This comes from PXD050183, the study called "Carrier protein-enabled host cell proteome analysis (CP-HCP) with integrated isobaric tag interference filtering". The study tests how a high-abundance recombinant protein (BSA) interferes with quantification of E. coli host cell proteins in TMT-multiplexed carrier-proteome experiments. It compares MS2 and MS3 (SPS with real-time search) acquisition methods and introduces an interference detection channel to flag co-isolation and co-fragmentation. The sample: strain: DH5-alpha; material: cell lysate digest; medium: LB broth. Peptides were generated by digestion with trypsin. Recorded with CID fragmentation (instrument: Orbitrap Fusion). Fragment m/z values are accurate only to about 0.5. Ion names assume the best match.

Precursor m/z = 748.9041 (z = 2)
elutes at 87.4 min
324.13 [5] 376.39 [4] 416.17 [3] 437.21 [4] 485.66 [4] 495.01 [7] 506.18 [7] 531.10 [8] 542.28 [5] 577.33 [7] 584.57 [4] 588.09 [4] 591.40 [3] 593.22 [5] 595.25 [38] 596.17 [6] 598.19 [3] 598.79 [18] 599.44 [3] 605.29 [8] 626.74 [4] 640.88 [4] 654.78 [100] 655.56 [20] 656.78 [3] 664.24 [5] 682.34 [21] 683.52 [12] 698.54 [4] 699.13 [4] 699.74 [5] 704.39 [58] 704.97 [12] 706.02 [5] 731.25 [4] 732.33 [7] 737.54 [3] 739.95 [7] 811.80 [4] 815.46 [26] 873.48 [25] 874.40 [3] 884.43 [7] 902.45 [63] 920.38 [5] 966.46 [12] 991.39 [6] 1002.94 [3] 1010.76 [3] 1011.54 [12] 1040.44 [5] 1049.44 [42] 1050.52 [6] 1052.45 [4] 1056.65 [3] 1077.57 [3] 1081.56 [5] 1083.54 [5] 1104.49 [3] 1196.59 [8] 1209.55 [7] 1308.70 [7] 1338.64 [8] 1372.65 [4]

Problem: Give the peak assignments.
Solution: b2 = 416.17, y4 = 506.18, b3 = 531.10, y5 = 577.33, y10 2+ = 598.79, prec-H2O 2+ = 739.95, b6-H2O = 902.45, b6 = 920.38, y8 = 966.46, b7 = 991.39, y9 = 1081.56, b8 = 1104.49, y10 = 1196.59

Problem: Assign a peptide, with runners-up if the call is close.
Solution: [TMT6plex]-ADDFIEALFAR (confidence 0.99)

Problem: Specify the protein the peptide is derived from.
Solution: Signal recognition particle receptor FtsY (ftsY, P10121), residues 485 to 495.

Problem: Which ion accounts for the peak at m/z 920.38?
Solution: What appears at m/z 920.38 is b6, namely the first 6 residues (ADDFIE), charge 1+.

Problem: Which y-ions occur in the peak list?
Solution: y4, y5, y8, y9 and y10.